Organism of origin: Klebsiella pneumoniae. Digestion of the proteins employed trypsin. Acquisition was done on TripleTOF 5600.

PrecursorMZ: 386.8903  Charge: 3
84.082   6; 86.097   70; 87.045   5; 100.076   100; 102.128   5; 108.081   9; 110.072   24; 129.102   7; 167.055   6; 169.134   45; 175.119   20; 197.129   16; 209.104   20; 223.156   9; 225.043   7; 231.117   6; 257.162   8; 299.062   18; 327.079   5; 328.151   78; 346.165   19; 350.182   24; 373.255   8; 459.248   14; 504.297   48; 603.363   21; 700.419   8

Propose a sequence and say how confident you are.
HAHIPVMVVR
Chance of being right: 0.99

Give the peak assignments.
86.097 Imm-L/I, 110.072 Imm-H, 169.134 internal-PV-CO, 175.119 y1, 197.129 internal-PV, 209.104 b2, 231.117 internal-VM, 257.162 y2-NH3, 328.151 b3-H2O, 346.165 b3, 373.255 y3, 459.248 b4, 504.297 y4, 603.363 y5, 700.419 y6

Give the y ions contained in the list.
y1, y3, y4, y5 and y6.

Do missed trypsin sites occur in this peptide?
None.

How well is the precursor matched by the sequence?
-0.1 ppm, based on a calculated m/z of 386.8903.